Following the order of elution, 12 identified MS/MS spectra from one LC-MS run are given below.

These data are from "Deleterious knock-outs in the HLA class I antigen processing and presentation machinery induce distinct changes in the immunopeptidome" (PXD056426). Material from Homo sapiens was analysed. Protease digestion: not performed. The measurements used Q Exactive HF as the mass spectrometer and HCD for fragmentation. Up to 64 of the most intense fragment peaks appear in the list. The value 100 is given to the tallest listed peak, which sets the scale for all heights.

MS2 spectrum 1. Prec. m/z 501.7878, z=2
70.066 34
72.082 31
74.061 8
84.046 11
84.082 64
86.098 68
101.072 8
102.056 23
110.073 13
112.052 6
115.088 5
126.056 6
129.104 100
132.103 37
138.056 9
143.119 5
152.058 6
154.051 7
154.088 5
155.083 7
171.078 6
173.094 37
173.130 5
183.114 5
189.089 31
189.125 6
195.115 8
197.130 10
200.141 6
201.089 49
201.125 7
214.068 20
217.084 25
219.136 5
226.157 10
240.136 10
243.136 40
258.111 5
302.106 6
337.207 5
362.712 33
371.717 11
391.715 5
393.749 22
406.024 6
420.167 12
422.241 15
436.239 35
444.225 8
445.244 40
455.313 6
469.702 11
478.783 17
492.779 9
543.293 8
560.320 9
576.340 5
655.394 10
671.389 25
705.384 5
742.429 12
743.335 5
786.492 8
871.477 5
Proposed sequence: SEARVKAEL, probability 0.99
Annotation:
ion	m/z
V immonium	72.082
E-H2O immonium	84.046
K-NH3 immonium	84.082
L/I immonium	86.098
E immonium	102.056
y1	132.103
a2	189.089
b2	217.084
y2-H2O	243.136
b7-H2O²⁺	362.712
b7²⁺	371.717
y7²⁺	393.749
b8²⁺	436.239
b4	444.225
internal ARVK	455.313
p-H2O²⁺	492.779
b5	543.293
b6	671.389
b7	742.429
y7	786.492
b8	871.477

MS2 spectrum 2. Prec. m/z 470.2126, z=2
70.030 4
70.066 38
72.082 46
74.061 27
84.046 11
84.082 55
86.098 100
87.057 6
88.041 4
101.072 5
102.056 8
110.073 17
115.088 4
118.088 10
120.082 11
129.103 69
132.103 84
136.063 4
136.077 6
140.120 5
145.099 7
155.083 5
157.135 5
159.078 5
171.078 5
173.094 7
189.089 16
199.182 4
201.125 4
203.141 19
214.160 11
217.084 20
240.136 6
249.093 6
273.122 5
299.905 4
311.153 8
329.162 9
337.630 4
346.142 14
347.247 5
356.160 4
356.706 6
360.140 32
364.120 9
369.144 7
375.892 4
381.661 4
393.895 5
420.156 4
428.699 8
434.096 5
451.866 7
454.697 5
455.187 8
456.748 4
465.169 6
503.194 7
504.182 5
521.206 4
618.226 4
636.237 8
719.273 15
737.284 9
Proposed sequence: SEM[Oxidation]TGNTAL, probability 0.99
Annotation:
ion	m/z
T immonium	74.061
E-H2O immonium	84.046
L/I immonium	86.098
N immonium	87.057
E immonium	102.056
y1	132.103
a2	189.089
y2	203.141
b2	217.084
internal TGN	273.122
b3	364.120
internal M[Oxidation]TGN	420.156
b4	465.169
b5-H2O	504.182
b6-H2O	618.226
b6	636.237
b7-H2O	719.273
b7	737.284

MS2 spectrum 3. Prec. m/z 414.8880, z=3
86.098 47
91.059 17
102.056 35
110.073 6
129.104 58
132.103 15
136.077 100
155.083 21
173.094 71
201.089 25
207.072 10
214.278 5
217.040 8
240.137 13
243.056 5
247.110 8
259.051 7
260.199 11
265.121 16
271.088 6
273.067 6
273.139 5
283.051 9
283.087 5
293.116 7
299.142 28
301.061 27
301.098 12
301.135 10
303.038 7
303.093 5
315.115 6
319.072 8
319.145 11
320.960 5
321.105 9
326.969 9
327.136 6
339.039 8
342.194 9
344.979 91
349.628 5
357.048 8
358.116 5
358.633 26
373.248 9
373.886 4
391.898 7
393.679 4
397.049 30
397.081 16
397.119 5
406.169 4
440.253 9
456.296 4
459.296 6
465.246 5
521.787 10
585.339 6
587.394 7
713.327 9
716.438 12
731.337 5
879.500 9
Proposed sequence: AEYYEKAQKI, probability 0.99
Annotation:
ion	m/z
L/I immonium	86.098
E immonium	102.056
y1	132.103
Y immonium	136.077
a2	173.094
b2	201.089
y2	260.199
y7²⁺	440.253
internal KAQK	456.296
y4	459.296
y8²⁺	521.787
y5	587.394
y6	716.438
y7	879.500

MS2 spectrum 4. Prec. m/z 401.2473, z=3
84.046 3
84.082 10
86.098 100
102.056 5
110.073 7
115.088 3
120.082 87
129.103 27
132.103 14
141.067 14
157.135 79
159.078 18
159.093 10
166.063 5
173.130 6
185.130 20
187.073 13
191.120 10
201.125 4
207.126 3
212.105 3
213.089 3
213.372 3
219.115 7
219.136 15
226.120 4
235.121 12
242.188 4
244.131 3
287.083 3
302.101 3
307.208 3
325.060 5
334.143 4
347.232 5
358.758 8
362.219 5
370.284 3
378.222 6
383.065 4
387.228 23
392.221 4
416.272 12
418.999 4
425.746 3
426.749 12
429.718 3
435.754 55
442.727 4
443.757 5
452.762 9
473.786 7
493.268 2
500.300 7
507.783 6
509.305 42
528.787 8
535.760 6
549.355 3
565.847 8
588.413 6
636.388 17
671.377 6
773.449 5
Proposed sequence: ALADDKKLKSI, probability 0.99
Annotation:
ion	m/z
K-NH3 immonium	84.082
L/I immonium	86.098
y1	132.103
a2	157.135
internal AD-CO	159.078
b2	185.130
internal AD	187.073
y2-H2O	201.125
y2	219.136
internal KL	242.188
internal DK	244.131
internal ADD	302.101
y3	347.232
y6²⁺	358.758
internal KKL	370.284
y7²⁺	416.272
y8²⁺	473.786
y9-H2O²⁺	500.300
y9²⁺	509.305
y10²⁺	565.847
y5	588.413
Another precursor seems to contribute: FADPHSKRVF [z=3] - b2 219.115, b3 334.143, y4 549.355, y5 636.388, y6 773.449

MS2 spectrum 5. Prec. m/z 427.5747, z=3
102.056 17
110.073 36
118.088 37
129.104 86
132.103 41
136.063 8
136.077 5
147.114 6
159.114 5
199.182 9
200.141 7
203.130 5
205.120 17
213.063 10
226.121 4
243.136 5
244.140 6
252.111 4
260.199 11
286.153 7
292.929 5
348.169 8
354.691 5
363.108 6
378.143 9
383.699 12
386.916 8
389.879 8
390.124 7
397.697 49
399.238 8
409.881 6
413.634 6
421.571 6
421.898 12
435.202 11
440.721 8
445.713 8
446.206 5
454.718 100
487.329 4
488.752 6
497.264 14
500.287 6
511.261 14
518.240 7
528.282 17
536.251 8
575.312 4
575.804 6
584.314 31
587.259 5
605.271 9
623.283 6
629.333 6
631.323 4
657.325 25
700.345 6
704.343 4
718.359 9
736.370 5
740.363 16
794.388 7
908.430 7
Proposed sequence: EIMEKYNIKL, probability 0.90
Annotation:
ion	m/z
a1	102.056
y1	132.103
Y immonium	136.077
b2	243.136
y2	260.199
b6²⁺	397.697
p-H2O³⁺	421.571
p-NH3³⁺	421.898
b7-H2O²⁺	445.713
b7-NH3²⁺	446.206
b7²⁺	454.718
y4	487.329
b8²⁺	511.261
b9²⁺	575.312
b9²⁺+i	575.804
b5	631.323
b6	794.388
b7	908.430

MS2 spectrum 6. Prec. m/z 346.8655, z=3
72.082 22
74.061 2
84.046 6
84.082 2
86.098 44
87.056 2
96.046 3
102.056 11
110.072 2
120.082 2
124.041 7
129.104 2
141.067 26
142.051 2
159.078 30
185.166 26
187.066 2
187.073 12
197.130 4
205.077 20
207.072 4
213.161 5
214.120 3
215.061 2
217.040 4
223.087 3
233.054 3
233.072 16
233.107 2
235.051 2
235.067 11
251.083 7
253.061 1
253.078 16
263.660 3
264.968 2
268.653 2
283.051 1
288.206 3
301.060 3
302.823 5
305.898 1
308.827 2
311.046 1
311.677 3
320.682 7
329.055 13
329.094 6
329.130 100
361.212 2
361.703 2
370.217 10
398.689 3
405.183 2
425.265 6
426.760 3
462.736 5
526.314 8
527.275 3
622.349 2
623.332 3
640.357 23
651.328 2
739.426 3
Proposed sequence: GELVNTHRL, probability 0.99
Annotation:
ion	m/z
V immonium	72.082
T immonium	74.061
E-H2O immonium	84.046
L/I immonium	86.098
N immonium	87.056
E immonium	102.056
H immonium	110.072
a2	159.078
b2	187.073
y4²⁺	263.660
y2	288.206
y5-H2O²⁺	311.677
y5²⁺	320.682
y6-H2O²⁺	361.212
y6-NH3²⁺	361.703
y6²⁺	370.217
y3	425.265
y7²⁺	426.760
y4	526.314
y5-H2O	622.349
y5-NH3	623.332
y5	640.357
y6	739.426

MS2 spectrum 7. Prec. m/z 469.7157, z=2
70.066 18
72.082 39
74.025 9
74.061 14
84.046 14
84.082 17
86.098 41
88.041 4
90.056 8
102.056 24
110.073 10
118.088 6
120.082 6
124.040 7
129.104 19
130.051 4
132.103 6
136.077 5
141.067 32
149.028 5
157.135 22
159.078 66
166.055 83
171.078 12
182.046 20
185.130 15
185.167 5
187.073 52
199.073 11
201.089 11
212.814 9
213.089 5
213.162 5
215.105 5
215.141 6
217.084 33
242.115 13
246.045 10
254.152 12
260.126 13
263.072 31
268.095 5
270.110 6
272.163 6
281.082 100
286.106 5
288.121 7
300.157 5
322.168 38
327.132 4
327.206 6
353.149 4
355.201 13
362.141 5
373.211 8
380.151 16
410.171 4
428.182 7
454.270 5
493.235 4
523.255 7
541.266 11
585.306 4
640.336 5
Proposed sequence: GETGTLVDM[Oxidation], probability 0.99
Annotation:
ion	m/z
V immonium	72.082
T immonium	74.061
E-H2O immonium	84.046
L/I immonium	86.098
D immonium	88.041
E immonium	102.056
a2	159.078
y1	166.055
internal LV-CO	185.167
b2	187.073
internal LV	213.162
internal VD	215.105
internal TL	215.141
y2-CH4SO	217.084
internal GTL-H2O	254.152
a3	260.126
y2-H2O	263.072
b3-H2O	270.110
internal GTL	272.163
y2	281.082
b3	288.121
b4-H2O	327.132
y3-H2O	362.141
internal TGTL	373.211
y3	380.151
b5-H2O	428.182
y4	493.235
b6-H2O	541.266
b7-H2O	640.336

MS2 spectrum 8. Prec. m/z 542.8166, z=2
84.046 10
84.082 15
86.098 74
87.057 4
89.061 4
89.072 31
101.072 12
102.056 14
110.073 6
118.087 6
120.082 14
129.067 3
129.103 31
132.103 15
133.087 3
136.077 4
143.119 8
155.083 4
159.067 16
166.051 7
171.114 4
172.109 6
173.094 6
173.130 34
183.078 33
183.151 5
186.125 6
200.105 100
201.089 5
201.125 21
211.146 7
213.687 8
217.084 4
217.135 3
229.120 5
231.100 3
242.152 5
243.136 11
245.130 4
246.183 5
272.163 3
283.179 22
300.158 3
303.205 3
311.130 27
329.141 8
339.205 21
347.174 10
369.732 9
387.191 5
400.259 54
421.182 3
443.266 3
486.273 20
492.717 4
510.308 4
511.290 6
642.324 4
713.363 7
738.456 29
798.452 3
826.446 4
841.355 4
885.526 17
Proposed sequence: AQFPLQPGKV, probability 0.99
Annotation:
ion	m/z
Q-NH3 immonium	84.046
K-NH3 immonium	84.082
L/I immonium	86.098
Q immonium	101.072
y1	118.087
F immonium	120.082
internal PG	155.083
a2	172.109
b2-NH3	183.078
internal PL-CO	183.151
internal GK	186.125
b2	200.105
internal PL	211.146
internal FP-CO	217.135
internal LQ	242.152
internal FP	245.130
y2	246.183
internal PGK	283.179
y3	303.205
internal PLQ	339.205
b3	347.174
y7²⁺	369.732
y4	400.259
y8²⁺	443.266
internal QFPL	486.273
y5-NH3	511.290
y7	738.456
y8	885.526

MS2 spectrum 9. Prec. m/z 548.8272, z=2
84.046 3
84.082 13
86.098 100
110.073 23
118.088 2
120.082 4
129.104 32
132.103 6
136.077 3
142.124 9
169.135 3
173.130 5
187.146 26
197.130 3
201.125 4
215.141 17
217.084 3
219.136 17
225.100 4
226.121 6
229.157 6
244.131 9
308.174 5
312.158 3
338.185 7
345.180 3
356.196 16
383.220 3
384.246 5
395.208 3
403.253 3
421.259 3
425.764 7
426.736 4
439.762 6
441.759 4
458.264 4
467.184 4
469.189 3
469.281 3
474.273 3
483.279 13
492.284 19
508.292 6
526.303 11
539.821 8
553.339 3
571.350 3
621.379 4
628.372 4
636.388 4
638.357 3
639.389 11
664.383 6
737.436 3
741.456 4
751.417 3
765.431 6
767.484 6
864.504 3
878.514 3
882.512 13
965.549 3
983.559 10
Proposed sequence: ITDKLGLHSL, probability 0.99
Annotation:
ion	m/z
K-NH3 immonium	84.082
L/I immonium	86.098
H immonium	110.073
y1	132.103
a2	187.146
b2-H2O	197.130
y2-H2O	201.125
b2	215.141
internal TD	217.084
y2	219.136
internal HS	225.100
internal DK	244.131
internal GLH	308.174
b3-H2O	312.158
y3-H2O	338.185
internal TDK	345.180
y3	356.196
y7²⁺	384.246
internal GLHS	395.208
internal LGLH	421.259
b8²⁺	439.762
y8²⁺	441.759
b4	458.264
y4	469.281
b9-H2O²⁺	474.273
b9²⁺	483.279
y9²⁺	492.284
y5-H2O	508.292
y5	526.303
p-H2O²⁺	539.821
b5-H2O	553.339
b5	571.350
y6-H2O	621.379
b6	628.372
y6	639.389
b7	741.456
y7	767.484
y8-H2O	864.504
b8	878.514
y8	882.512
b9	965.549
y9	983.559

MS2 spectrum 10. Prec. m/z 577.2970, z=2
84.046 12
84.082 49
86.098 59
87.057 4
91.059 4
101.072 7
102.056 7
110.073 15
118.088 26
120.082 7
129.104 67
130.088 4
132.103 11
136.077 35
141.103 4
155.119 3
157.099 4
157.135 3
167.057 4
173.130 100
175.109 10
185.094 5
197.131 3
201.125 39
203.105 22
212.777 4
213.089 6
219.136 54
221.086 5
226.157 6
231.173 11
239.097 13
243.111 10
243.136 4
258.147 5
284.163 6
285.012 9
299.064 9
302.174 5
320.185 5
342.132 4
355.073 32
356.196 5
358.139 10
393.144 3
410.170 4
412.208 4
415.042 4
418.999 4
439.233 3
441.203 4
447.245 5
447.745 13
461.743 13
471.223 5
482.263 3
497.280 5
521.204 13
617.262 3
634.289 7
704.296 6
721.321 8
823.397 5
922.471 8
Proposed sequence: SLYDNQITTV, probability 0.99
Annotation:
ion	m/z
Q-NH3 immonium	84.046
L/I immonium	86.098
N immonium	87.057
Q immonium	101.072
y1	118.088
Y immonium	136.077
a2	173.130
internal TT-CO	175.109
internal TT-H2O	185.094
b2	201.125
internal TT	203.105
y2	219.136
internal NQ	243.111
y3-H2O	302.174
y3	320.185
internal NQI	356.196
internal DNQ	358.139
internal YDN	393.144
internal DNQI	471.223
internal YDNQ	521.204
b6-NH3	704.296
b6	721.321

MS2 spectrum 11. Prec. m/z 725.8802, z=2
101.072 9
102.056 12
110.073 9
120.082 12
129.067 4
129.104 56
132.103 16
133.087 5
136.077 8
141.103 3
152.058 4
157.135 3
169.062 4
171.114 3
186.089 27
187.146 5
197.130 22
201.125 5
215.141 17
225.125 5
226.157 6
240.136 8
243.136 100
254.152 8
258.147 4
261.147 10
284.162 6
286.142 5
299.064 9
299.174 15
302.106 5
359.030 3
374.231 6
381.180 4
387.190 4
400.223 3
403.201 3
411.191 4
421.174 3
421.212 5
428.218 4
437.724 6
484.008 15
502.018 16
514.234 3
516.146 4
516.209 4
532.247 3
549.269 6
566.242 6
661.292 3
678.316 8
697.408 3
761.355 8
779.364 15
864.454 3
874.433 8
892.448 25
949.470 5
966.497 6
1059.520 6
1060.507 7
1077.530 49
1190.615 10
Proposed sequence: KEYQETIGQIEL, probability 0.99
Annotation:
ion	m/z
Q immonium	101.072
E immonium	102.056
y1	132.103
Y immonium	136.077
internal IG	171.114
internal GQ	186.089
internal TI-CO	187.146
internal TI-H2O	197.130
internal TI	215.141
b2-H2O	240.136
y2-H2O	243.136
b2	258.147
y2	261.147
internal IGQ	299.174
y3	374.231
b6-H2O²⁺	381.180
internal TIGQ	400.223
b3-H2O	403.201
internal EYQ	421.174
b3	421.212
internal GQIE	428.218
b7-H2O²⁺	437.724
b4-NH3	532.247
b4	549.269
b5-NH3	661.292
b5	678.316
b6-H2O	761.355
b6	779.364
a7	864.454
b7-H2O	874.433
b7	892.448
b8	949.470
b9-H2O	1059.520
b9-NH3	1060.507
b9	1077.530
b10	1190.615

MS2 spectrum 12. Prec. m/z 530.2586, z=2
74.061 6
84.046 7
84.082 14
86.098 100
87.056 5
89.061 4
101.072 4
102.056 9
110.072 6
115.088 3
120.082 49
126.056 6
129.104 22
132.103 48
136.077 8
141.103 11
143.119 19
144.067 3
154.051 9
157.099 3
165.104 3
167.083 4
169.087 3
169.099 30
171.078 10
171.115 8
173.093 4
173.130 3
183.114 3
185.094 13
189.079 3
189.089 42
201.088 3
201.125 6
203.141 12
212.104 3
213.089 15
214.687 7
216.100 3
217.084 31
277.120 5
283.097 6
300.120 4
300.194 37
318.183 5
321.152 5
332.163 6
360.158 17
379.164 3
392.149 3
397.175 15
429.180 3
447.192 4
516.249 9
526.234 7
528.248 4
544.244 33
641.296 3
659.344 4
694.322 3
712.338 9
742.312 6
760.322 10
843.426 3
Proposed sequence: SEPSPDFPAL, probability 0.99
Annotation:
ion	m/z
E-H2O immonium	84.046
L/I immonium	86.098
E immonium	102.056
F immonium	120.082
y1	132.103
internal PA-CO	141.103
internal PS-CO	157.099
internal PS-H2O	167.083
internal PA	169.099
internal PS	185.094
a2	189.089
y2	203.141
internal PD	213.089
b2	217.084
internal SPD	300.120
y3	300.194
internal PDF	360.158
internal PSPD	397.175
internal SPDF	447.192
internal PDFPA	528.248
internal PSPDF	544.244
internal PSPDFP	641.296
y6	659.344
b7-H2O	742.312
b7	760.322
y8	843.426